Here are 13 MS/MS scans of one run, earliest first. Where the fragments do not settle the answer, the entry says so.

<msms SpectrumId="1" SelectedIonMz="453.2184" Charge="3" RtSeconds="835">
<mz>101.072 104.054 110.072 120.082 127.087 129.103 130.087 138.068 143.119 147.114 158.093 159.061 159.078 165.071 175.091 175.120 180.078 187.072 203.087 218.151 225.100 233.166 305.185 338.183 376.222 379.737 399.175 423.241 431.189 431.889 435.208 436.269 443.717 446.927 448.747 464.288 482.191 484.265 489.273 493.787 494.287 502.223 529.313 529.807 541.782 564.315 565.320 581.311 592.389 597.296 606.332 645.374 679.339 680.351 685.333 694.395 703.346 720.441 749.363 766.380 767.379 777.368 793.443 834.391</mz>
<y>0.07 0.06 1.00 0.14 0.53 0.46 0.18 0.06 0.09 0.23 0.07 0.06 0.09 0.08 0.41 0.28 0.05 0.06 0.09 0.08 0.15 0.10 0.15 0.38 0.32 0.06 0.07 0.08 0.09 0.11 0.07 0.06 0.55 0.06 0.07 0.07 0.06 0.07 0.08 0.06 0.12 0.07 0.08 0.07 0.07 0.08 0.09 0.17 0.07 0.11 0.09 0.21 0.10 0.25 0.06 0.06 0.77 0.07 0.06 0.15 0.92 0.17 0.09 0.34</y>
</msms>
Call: M[+15.9949]QDATTLKDYR
Reliability: 90%
Error: -0.7 ppm
Share of listed intensity explained: 15%
From protein: (Fe-S)-binding protein (C3Y92_09480, A0A4P6HN49)
Marked peaks: 175.12 is y1 +R, 338.18 is y2 +Y, 581.31 is y4 +KD, 694.40 is y5 +L, 448.75 is y7²⁺ +TT, 484.27 is y8²⁺ +A, 541.78 is y9²⁺ +D, 158.09 is y1-NH3, 435.21 is y3-H2O, 597.30 is y10-NH3²⁺, 502.22 is b9-NH3²⁺, 431.89 is precursor-CH4SO³⁺, 101.07 is immonium Q, 104.05 is immonium M

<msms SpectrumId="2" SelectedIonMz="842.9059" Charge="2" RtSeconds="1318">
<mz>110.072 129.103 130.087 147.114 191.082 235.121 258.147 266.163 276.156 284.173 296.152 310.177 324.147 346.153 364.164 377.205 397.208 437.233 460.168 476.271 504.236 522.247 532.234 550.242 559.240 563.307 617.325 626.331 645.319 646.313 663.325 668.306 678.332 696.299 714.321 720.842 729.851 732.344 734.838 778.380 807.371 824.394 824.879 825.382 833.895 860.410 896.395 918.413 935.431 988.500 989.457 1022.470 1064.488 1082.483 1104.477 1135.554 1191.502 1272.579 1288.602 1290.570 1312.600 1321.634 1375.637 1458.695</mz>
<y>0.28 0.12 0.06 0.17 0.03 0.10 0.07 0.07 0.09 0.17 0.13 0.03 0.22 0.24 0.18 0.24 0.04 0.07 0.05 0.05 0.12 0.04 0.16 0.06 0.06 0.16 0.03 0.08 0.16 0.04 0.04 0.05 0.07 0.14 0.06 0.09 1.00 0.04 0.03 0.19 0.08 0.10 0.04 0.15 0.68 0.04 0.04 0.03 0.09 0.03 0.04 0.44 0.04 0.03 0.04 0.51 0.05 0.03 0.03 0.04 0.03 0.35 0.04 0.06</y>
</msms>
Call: EPHWLSQEDSVTEK
Reliability: 90%
Error: +13.8 ppm
Share of listed intensity explained: 83%
From protein: 4Fe-4S dicluster domain-containing protein (C3Y92_00575, A0A4V0YQC4)
Marked peaks: 147.11 is y1 +K, 276.16 is y2 +E, 377.21 is y3 +T, 476.27 is y4 +V, 563.31 is y5 +S, 678.33 is y6 +D, 807.37 is y7 +E, 935.43 is y8 +Q, 1022.47 is y9 +S, 1135.55 is y10 +L, 1321.63 is y11 +W, 1458.70 is y12 +H, 729.85 is y12²⁺, 778.38 is y13²⁺ +P, 364.16 is b3 +EPH, 550.24 is b4 +W, 663.33 is b5 +L, 504.24 is b8²⁺ +SQE, 129.10 is y1-H2O, 130.09 is y1-NH3, 258.15 is y2-H2O, 918.41 is y8-NH3, 720.84 is y12-H2O²⁺, 346.15 is b3-H2O, 532.23 is b4-H2O, 645.32 is b5-H2O, 732.34 is b6-H2O, 860.41 is b7-H2O, 989.46 is b8-H2O, 1104.48 is b9-H2O, 1191.50 is b10-H2O, 1290.57 is b11-H2O, 522.25 is a4, 833.90 is precursor-H2O²⁺, 235.12 is int(PH), 296.15 is int(HW-CO), 324.15 is int(HW), 437.23 is int(HWL), 460.17 is int(SQED), 110.07 is immonium H

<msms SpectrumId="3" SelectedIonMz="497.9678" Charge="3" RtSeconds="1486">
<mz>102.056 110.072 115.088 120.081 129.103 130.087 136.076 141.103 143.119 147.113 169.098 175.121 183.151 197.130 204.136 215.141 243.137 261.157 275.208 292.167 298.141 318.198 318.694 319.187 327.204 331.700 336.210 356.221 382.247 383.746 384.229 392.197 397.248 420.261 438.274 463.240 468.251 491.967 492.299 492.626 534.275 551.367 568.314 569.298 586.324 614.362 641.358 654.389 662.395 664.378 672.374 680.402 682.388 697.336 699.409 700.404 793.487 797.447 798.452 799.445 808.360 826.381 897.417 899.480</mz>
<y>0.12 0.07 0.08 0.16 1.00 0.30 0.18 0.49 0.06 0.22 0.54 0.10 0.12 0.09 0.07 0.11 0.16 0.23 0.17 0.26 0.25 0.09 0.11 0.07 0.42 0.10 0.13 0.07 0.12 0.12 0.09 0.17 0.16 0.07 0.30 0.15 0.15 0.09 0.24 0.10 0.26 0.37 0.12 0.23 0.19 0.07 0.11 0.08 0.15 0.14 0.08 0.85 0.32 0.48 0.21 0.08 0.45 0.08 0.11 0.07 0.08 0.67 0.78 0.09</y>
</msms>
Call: QLKDTIIEIYKK
Reliability: 99%
Error: +7.2 ppm
Share of listed intensity explained: 46%
From protein: Recombinase RecA (C3Y92_15825, A0A4P6HT58)
Marked peaks: 147.11 is y1 +K, 275.21 is y2 +K, 438.27 is y3 +Y, 551.37 is y4 +I, 680.40 is y5 +E, 793.49 is y6 +I, 397.25 is y6²⁺, 243.14 is b4²⁺, 586.32 is b5 +T, 699.41 is b6 +I, 129.10 is y1-H2O, 130.09 is y1-NH3, 420.26 is y3-H2O, 662.40 is y5-H2O, 331.70 is y5-H2O²⁺, 468.25 is b4-NH3, 568.31 is b5-H2O, 569.30 is b5-NH3, 682.39 is b6-NH3, 491.97 is precursor-H2O³⁺, 492.30 is precursor-NH3³⁺, 356.22 is int(IIE), 102.06 is immonium E, 136.08 is immonium Y

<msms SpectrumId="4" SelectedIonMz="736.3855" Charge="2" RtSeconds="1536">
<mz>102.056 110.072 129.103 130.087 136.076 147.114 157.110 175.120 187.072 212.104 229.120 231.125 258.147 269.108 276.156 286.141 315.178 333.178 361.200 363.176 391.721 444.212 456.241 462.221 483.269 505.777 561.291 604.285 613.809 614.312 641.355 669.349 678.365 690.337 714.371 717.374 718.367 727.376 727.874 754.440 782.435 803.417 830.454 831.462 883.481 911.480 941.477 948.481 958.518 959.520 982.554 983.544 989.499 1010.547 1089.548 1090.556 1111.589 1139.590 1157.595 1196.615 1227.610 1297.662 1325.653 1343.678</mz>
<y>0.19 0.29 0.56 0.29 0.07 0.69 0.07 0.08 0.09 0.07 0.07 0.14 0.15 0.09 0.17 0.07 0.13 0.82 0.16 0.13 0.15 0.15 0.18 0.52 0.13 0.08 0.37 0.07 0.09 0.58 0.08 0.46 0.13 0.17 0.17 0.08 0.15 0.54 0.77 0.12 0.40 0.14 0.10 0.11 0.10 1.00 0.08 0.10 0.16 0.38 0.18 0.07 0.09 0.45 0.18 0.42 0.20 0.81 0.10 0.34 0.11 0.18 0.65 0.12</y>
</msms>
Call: RGTPAWLEVEGEK
Reliability: 99%
Error: +6.6 ppm
Share of listed intensity explained: 73%
From protein: Small ribosomal subunit protein uS4 (rpsD, A0A4P6HSP9)
Marked peaks: 147.11 is y1 +K, 276.16 is y2 +E, 333.18 is y3 +G, 462.22 is y4 +E, 561.29 is y5 +V, 690.34 is y6 +E, 803.42 is y7 +L, 989.50 is y8 +W, 1157.60 is y10 +PA, 315.18 is b3 +RGT, 483.27 is b5 +PA, 669.35 is b6 +W, 782.44 is b7 +L, 391.72 is b7²⁺, 911.48 is b8 +E, 456.24 is b8²⁺, 1010.55 is b9 +V, 505.78 is b9²⁺, 1139.59 is b10 +E, 1196.62 is b11 +G, 1325.65 is b12 +E, 129.10 is y1-H2O, 130.09 is y1-NH3, 258.15 is y2-H2O, 444.21 is y4-H2O, 641.36 is a6, 754.44 is a7, 883.48 is a8, 982.55 is a9, 1111.59 is a10, 1297.66 is a12, 727.38 is precursor-H2O²⁺, 727.87 is precursor-NH3²⁺, 187.07 is int(EG), 229.12 is int(EV), 286.14 is int(VEG), 102.06 is immonium E
Another precursor seems to contribute: DKHMQLLNEWR, 2+, precursor 735.38. Ions: 175.12 is y1, 361.20 is y2, 604.29 is y4, 717.37 is y5, 830.45 is y6, 958.52 is y7

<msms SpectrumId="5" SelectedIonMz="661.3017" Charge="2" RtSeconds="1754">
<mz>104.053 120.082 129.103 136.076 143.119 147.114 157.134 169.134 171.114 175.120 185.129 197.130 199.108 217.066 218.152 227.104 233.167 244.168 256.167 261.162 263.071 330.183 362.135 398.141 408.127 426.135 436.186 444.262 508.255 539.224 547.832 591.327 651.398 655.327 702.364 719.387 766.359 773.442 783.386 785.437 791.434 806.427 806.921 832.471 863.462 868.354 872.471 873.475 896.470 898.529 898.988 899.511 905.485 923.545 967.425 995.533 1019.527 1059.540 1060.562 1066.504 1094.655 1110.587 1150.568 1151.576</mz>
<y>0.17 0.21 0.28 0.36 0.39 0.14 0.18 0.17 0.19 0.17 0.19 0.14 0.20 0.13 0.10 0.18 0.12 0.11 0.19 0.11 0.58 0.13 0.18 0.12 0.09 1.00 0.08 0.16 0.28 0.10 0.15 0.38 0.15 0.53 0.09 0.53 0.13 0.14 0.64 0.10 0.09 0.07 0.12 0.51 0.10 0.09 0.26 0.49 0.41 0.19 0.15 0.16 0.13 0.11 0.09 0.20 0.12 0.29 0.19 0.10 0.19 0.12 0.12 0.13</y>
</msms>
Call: M[+15.9949]DYLQFSVM[+15.9949]R
Reliability: 99%
Error: +3.5 ppm
Share of listed intensity explained: 51%
From protein: Hydrogenase (C3Y92_00585, A0A4P6HHI9)
Marked peaks: 175.12 is y1 +R, 508.26 is y4 +SVM[+15.9949], 655.33 is y5 +F, 783.39 is y6 +Q, 896.47 is y7 +L, 1059.54 is y8 +Y, 263.07 is b2 +M[+15.9949]D, 426.14 is b3 +Y, 539.22 is b4 +L, 444.26 is y4-CH4SO, 591.33 is y5-CH4SO, 719.39 is y6-CH4SO, 766.36 is y6-NH3, 832.47 is y7-CH4SO, 995.53 is y8-CH4SO, 362.14 is b3-CH4SO, 408.13 is b3-H2O, 398.14 is a3, 104.05 is immonium M, 120.08 is immonium F, 136.08 is immonium Y

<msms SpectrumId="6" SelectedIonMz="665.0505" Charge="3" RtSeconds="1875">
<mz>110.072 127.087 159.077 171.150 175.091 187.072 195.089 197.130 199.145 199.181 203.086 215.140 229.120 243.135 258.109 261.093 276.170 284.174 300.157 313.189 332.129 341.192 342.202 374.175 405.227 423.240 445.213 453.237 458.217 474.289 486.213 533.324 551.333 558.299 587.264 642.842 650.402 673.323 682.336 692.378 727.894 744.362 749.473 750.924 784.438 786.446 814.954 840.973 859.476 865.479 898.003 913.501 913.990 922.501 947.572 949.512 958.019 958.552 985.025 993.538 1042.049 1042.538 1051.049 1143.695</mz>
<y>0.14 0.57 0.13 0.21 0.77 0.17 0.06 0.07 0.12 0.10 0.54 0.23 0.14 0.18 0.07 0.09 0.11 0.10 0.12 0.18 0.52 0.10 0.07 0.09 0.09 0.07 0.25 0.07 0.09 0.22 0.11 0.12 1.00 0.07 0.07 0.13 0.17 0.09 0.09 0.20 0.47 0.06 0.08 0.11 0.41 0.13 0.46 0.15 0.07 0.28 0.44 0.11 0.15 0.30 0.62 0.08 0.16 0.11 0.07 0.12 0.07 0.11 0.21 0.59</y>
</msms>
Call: VVNLLAVGRPDEPVVYPR
Reliability: 90%
Error: +7.0 ppm
Share of listed intensity explained: 18%
From protein: Nitroreductase domain-containing protein (C3Y92_12475, A0A4P6HLW1)
Marked peaks: 859.48 is y7, 642.84 is y11²⁺, 692.38 is y12²⁺ +V, 727.89 is y13²⁺ +A, 784.44 is y14²⁺ +L, 840.97 is y15²⁺ +L, 898.00 is y16²⁺ +N, 199.15 is b2 +VV, 313.19 is b3 +N, 171.15 is a2
Another precursor seems to contribute: AMELLDAANTGAYGHPVPTVVPLGHK, 4+, precursor 665.35. Ions: 203.09 is b2, 284.17 is y2, 332.13 is b3, 445.21 is b4, 551.33 is y5, 558.30 is b5, 650.40 is y6, 673.32 is b6, 744.36 is b7, 749.47 is y7, 947.57 is y9, 1143.70 is y11

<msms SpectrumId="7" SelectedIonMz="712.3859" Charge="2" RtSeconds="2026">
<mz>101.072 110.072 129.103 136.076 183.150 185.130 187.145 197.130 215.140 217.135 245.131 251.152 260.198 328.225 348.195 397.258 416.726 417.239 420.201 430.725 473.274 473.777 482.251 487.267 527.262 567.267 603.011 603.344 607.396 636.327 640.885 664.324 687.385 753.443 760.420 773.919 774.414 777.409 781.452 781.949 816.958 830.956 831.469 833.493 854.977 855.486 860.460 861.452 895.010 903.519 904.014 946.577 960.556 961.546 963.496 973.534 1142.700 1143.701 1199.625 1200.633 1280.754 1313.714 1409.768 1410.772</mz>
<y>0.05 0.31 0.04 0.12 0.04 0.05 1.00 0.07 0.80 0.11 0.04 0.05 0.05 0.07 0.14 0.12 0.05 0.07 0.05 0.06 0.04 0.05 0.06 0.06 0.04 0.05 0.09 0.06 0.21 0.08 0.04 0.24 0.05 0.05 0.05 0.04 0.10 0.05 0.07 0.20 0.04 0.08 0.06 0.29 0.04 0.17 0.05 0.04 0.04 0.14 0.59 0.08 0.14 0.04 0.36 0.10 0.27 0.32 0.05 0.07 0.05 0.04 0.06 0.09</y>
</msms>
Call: IAYIPALENYTR
Reliability: 90%
Error: +4.6 ppm
Share of listed intensity explained: 9%
From protein: Alpha-glucan phosphorylase (C3Y92_19675, A0A4P6HPV6)
Marked peaks: 963.50 is y8, 482.25 is y8²⁺, 185.13 is b2 +IA, 348.20 is b3 +Y, 136.08 is immonium Y
Another precursor seems to contribute: TILPFGPQHPVLPEPLHLK, 3+, precursor 711.75. Ions: 215.14 is b2, 260.20 is y2, 328.23 is b3, 397.26 is y3, 607.40 is y5, 833.49 is y7, 946.58 is y8, 1142.70 is y10

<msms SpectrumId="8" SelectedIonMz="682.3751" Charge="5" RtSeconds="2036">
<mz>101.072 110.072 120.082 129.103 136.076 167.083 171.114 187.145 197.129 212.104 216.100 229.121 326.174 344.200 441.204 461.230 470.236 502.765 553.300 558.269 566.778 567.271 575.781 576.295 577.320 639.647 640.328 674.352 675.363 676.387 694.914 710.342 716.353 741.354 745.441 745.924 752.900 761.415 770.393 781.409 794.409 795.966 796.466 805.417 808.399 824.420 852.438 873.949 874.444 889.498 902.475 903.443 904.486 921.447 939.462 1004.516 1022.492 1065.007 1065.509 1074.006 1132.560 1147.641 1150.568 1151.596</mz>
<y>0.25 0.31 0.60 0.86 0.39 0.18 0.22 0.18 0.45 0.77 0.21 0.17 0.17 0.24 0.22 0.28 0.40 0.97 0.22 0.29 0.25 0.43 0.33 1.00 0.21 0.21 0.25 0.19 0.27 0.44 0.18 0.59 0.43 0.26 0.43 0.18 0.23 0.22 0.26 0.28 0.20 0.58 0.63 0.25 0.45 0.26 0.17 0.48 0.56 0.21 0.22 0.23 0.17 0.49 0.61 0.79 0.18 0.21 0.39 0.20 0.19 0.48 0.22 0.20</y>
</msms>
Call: VSDWKVEKPLSYAQDATTIKPQFVVETISK
Reliability: 60%
Marked peaks: 577.32 is y5, 676.39 is y6 +V, 1147.64 is y10, 694.91 is y12²⁺ +IK, 745.44 is y13²⁺ +T, 795.97 is y14²⁺ +T, 873.95 is b15²⁺, 640.33 is b17³⁺ +AT, 129.10 is y1-H2O, 101.07 is immonium Q, 120.08 is immonium F, 136.08 is immonium Y, 796.47 is y14²⁺ iso1, 874.44 is b15²⁺ iso1

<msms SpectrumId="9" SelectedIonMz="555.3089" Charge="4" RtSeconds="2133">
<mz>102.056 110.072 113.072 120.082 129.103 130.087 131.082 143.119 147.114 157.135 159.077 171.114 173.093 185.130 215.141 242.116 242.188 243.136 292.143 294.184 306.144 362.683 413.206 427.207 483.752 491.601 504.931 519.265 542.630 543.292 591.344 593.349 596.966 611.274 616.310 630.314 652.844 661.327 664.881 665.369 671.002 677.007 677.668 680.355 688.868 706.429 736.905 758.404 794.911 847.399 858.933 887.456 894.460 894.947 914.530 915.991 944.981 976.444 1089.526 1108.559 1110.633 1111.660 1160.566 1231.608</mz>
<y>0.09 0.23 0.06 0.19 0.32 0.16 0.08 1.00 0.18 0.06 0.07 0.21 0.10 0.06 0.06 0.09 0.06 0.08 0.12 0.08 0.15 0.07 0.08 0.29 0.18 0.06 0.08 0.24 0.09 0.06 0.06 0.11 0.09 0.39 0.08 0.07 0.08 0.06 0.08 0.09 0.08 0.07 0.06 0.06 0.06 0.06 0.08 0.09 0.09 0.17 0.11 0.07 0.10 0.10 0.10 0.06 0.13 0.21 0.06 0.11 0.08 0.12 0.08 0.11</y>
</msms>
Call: ERMGHIELAAPVAHIWFLK
Reliability: 99%
Error: +8.3 ppm
Share of listed intensity explained: 42%
From protein: DNA-directed RNA polymerase subunit beta' (rpoC, A0A4P6HIE3)
Marked peaks: 147.11 is y1 +K, 593.35 is y4 +WFL, 706.43 is y5 +I, 914.53 is y7 +AH, 1110.63 is y9 +PV, 591.34 is y10²⁺ +A, 611.27 is b5, 306.14 is b5²⁺, 362.68 is b6²⁺ +I, 427.21 is b7²⁺ +E, 483.75 is b8²⁺ +L, 519.27 is b9²⁺ +A, 1108.56 is b10 +A, 652.84 is b12²⁺ +PV, 504.93 is b14³⁺ +AH, 542.63 is b15³⁺ +I, 129.10 is y1-H2O, 130.09 is y1-NH3, 242.19 is y2-H2O, 102.06 is a1, 110.07 is immonium H, 120.08 is immonium F

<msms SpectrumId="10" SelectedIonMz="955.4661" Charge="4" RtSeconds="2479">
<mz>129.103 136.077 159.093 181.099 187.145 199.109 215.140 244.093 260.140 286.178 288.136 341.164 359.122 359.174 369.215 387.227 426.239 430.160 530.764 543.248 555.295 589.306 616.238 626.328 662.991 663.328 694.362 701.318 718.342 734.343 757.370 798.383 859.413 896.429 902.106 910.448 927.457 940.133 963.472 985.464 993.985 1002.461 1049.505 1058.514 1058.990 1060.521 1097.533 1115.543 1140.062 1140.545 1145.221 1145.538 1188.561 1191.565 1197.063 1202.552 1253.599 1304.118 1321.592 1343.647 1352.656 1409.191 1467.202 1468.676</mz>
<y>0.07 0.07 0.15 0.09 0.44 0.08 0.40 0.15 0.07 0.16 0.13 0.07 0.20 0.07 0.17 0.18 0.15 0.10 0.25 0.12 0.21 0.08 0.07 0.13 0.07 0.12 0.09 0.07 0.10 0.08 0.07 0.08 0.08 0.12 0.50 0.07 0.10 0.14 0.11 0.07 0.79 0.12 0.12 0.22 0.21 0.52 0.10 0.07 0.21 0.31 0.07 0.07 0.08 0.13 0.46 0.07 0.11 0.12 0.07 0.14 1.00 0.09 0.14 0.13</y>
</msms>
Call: TLATWADGADLPTLNYEPATHIFEMPPGDRGYGGGK
Reliability: 90%
Error: +8.0 ppm
Share of listed intensity explained: 80%
From protein: succinate dehydrogenase (C3Y92_04765, A0A4P6HHJ3)
Marked peaks: 694.36 is y7, 963.47 is y10 +PGD, 1060.52 is y11 +P, 530.76 is y11²⁺, 1191.57 is y12 +M, 734.34 is y14²⁺ +FE, 859.41 is y16²⁺ +HI, 993.99 is y19²⁺ +PAT, 662.99 is y19³⁺, 1058.51 is y20²⁺ +E, 1197.06 is y22²⁺ +NY, 798.38 is y22³⁺, 1253.60 is y23²⁺ +L, 1304.12 is y24²⁺ +T, 1352.66 is y25²⁺ +P, 902.11 is y25³⁺, 1409.19 is y26²⁺ +L, 215.14 is b2 +TL, 286.18 is b3 +A, 387.23 is b4 +T, 1002.46 is b10, 1115.54 is b11 +L, 129.10 is y1-H2O, 985.46 is y19-NH3²⁺, 1049.51 is y20-H2O²⁺, 1188.56 is y22-NH3²⁺, 1343.65 is y25-H2O²⁺, 369.22 is b4-H2O, 555.30 is b5-H2O, 626.33 is b6-H2O, 1097.53 is b11-H2O, 187.15 is a2, 181.10 is int(PT-H2O), 199.11 is int(PT), 244.09 is int(ADG), 260.14 is int(TW-CO), 288.14 is int(TW), 341.16 is int(ATW-H2O), 359.12 is int(DGAD), 359.17 is int(ATW), 426.24 is int(PTLN), 718.34 is int(PTLNYE), 136.08 is immonium Y, 159.09 is immonium W, 663.33 is y19³⁺ iso1

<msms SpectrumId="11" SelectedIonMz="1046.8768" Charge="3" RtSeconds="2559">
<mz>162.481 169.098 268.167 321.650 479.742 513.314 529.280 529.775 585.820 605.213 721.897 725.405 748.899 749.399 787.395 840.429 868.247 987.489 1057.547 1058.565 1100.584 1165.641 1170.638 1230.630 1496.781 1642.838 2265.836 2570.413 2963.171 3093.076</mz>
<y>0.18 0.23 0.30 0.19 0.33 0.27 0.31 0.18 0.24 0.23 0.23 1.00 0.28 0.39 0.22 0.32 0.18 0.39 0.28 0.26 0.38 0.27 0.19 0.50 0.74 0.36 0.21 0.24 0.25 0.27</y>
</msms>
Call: AAHPGEQPVAVLADASGAPAVELFDPDLAGPR
Reliability: 90%
Error: +9.7 ppm
Share of listed intensity explained: 64%
From protein: 4-amino-4-deoxy-L-arabinose transferase (C3Y92_16225, A0A4P6HN75)
Marked peaks: 513.31 is y5, 725.41 is y7 +PD, 840.43 is y8 +D, 987.49 is y9 +F, 1100.58 is y10 +L, 1496.78 is y14, 748.90 is y14²⁺, 479.74 is b10²⁺, 1057.55 is b11 +V, 529.28 is b11²⁺, 1170.64 is b12 +L, 585.82 is b12²⁺, 1642.84 is b18, 169.10 is int(AP), 268.17 is int(PVA), 749.40 is y14²⁺ iso1

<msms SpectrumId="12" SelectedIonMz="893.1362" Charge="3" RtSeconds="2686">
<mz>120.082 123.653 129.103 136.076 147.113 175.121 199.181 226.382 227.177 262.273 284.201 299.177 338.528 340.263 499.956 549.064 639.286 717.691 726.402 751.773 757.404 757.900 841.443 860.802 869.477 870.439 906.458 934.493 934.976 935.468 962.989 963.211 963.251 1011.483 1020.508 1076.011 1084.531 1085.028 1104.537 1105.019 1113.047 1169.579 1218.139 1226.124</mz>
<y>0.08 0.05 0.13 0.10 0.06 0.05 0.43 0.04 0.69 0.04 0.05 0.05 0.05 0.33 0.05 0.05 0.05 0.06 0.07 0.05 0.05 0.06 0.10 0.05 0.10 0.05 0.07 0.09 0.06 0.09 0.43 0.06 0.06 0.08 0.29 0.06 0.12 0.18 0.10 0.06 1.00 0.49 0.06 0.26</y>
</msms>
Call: ILLLGQDGGETETLRPDYVFWVR
Reliability: 90%
Error: -1.6 ppm
Share of listed intensity explained: 80%
From protein: Glycosyltransferase RgtA/B/C/D-like domain-containing protein (C3Y92_19470, A0A4P6HT11)
Marked peaks: 175.12 is y1 +R, 869.48 is y6, 726.40 is y11²⁺, 841.44 is y13²⁺ +TE, 934.49 is y15²⁺ +GE, 962.99 is y16²⁺ +G, 1020.51 is y17²⁺ +D, 1084.53 is y18²⁺ +Q, 1113.05 is y19²⁺ +G, 1169.58 is y20²⁺ +L, 1226.12 is y21²⁺ +L, 227.18 is b2 +IL, 340.26 is b3 +L, 1011.48 is y17-H2O²⁺, 1076.01 is y18-NH3²⁺, 1104.54 is y19-NH3²⁺, 199.18 is a2, 284.20 is int(LLG), 299.18 is int(LGQ), 120.08 is immonium F, 136.08 is immonium Y, 1085.03 is y18²⁺ iso1

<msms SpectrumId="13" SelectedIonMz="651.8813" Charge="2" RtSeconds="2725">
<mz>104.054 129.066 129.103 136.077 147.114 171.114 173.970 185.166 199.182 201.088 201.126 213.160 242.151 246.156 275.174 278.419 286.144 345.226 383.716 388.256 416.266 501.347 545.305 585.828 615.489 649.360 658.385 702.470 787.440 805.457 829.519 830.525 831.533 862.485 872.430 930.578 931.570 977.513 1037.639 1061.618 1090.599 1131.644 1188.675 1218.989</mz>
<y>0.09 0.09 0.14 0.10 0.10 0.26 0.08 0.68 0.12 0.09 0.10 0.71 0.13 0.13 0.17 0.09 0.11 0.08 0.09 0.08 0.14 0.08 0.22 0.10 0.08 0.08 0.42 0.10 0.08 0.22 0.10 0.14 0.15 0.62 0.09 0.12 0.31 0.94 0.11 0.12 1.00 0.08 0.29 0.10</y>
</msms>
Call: VLLDGFLEAVAR
Reliability: 99%
Error: +10.5 ppm
Share of listed intensity explained: 58%
From protein: Uncharacterized protein (C3Y92_15925, A0A4P6HN19)
Marked peaks: 246.16 is y2 +AR, 345.23 is y3 +V, 416.27 is y4 +A, 545.31 is y5 +E, 658.39 is y6 +L, 805.46 is y7 +F, 862.49 is y8 +G, 977.51 is y9 +D, 1090.60 is y10 +L, 213.16 is b2 +VL, 787.44 is y7-H2O, 185.17 is a2, 201.09 is int(EA)
Another precursor seems to contribute: IGAETGASILLGAK, 2+, precursor 650.88. Ions: 147.11 is y1, 171.11 is b2, 242.15 is b3, 275.17 is y3, 388.26 is y4, 829.52 is y9

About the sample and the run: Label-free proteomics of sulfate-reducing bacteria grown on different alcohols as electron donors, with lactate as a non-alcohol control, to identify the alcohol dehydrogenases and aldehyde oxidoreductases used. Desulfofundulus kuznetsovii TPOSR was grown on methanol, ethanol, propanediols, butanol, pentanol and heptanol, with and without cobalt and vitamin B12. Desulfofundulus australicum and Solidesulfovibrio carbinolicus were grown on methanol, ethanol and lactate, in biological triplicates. The sample: material: cells; genotype: wild type; treatment: electron donor: methanol; dose: 20 mM; medium: sulfate basal medium with cobalt and vitamin B12; time: mid-exponential phase. Digestion of the proteins employed trypsin. MS2 spectra: HCD, acquired on Orbitrap Exploris 480.